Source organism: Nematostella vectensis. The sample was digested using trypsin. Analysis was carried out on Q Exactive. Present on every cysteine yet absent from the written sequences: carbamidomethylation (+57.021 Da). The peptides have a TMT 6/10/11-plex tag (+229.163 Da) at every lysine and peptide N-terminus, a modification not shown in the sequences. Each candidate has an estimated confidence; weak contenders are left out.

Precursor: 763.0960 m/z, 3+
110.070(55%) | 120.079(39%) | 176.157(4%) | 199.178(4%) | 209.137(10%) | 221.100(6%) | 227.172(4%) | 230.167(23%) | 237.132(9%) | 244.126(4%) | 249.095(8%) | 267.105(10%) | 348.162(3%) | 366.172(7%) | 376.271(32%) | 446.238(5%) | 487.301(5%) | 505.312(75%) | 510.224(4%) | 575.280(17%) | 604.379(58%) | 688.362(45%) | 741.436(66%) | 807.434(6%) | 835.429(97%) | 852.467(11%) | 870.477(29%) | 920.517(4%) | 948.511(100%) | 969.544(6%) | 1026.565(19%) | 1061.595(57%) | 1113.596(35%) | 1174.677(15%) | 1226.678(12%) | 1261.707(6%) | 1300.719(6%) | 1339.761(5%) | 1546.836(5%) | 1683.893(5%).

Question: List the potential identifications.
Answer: {"SEELFLLISGVEHVEK": "secure, 99%"}

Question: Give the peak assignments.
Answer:
  948.51 b6
  835.43 b5
  505.31 y2
  741.44 y4
  604.38 y3
  1061.60 b7
  110.07 Imm-H
  688.36 b4
  120.08 Imm-F
  1113.60 y8
  376.27 y1
  870.48 y5
  230.17 whole tag
  1026.57 y7
  575.28 b3
  1174.68 b8
  1226.68 y9
  852.47 y5-H2O
  209.14 int HV-CO
  267.11 int EH
  237.13 int HV
  249.10 int EH-H2O
  366.17 int VEH
  969.54 y6
  807.43 a5
  1300.72 b10-H2O
  1261.71 b9
  487.30 y2-H2O
  1546.84 b12
  1339.76 y10
  446.24 b2
  1683.89 b13
  199.18 int LL-CO
  920.52 a6
  227.17 int LL
  244.13 int SGV
  348.16 int VEH-H2O

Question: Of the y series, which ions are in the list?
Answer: y1, y2, y3, y4, y5, y6, y7, y8, y9 and y10.

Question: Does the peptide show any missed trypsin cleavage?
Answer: None were missed.